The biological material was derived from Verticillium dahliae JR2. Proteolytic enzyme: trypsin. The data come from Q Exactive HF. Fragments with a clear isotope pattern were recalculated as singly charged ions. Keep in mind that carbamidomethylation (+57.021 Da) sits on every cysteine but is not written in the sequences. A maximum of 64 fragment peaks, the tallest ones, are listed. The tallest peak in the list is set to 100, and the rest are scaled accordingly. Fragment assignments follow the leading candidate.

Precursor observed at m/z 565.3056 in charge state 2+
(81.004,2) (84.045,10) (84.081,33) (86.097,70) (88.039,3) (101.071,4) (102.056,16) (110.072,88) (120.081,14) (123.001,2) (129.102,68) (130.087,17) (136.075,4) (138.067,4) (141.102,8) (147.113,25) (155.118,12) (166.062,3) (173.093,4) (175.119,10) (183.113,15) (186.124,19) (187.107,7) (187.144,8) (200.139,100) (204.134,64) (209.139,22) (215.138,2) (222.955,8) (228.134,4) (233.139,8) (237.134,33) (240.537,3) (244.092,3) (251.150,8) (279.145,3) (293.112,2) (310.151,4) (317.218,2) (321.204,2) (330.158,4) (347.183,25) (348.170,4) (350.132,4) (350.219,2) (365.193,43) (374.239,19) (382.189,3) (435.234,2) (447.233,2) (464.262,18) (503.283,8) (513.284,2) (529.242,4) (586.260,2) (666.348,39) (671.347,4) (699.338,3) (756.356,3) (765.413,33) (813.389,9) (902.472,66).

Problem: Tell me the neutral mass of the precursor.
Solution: 1128.597 Da, where the mass equals 2 times (m/z − 1.00728).

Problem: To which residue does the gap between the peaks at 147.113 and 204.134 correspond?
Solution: Subtraction gives 57.021, which matches the residue mass of glycine (G) (57.021).

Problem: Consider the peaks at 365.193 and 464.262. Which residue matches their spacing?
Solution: The difference is 99.069, which corresponds to valine (V), residue mass 99.068.

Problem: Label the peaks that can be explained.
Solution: 84.05: imm E-H2O, 84.08: imm K-NH3, 86.10: imm L/I, 102.06: imm E, 110.07: imm H, 129.10: y1-H2O, 130.09: y1-NH3, 136.08: imm Y, 147.11: y1, 186.12: y2-H2O, 187.11: y2-NH3, 200.14: a2, 204.13: y2, 209.14: HV-CO internal, 228.13: b2, 237.13: HV internal, 251.15: IH internal, 293.11: YE internal, 317.22: y3, 347.18: b3-H2O, 348.17: b3-NH3, 350.13: YEG internal, 350.22: IHV internal, 365.19: b3, 374.24: y4, 447.23: b4-NH3, 464.26: b4, 503.28: y5, 513.28: IHVY internal, 529.24: HVYE internal, 666.35: y6, 765.41: y7, 813.39: b7, 902.47: y8

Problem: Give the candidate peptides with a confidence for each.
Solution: NIHVYEGIGK
P(correct): 99%
Not ruled out: none found